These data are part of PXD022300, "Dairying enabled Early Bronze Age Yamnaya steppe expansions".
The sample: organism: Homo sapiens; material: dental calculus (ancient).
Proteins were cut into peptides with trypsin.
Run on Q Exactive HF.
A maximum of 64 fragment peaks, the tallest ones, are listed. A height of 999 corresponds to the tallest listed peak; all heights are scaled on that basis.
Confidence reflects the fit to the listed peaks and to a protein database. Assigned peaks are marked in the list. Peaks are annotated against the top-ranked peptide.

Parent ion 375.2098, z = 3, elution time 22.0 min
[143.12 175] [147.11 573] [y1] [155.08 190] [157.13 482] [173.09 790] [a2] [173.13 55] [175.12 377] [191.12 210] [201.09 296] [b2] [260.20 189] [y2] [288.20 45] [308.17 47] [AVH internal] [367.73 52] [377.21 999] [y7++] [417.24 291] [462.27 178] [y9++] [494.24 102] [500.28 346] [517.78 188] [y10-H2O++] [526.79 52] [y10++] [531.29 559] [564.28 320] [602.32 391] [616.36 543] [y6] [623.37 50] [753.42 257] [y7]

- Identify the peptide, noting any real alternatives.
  {"AEAVHGGELLK": "99%"}

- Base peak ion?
  What appears at m/z 377.21 is y7++, namely the last 7 residues (HGGELLK), charge 2+.

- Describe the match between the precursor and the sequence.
  Theoretical m/z 375.2084; mass error +3.8 ppm.

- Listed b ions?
  b2.

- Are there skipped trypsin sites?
  No missed sites.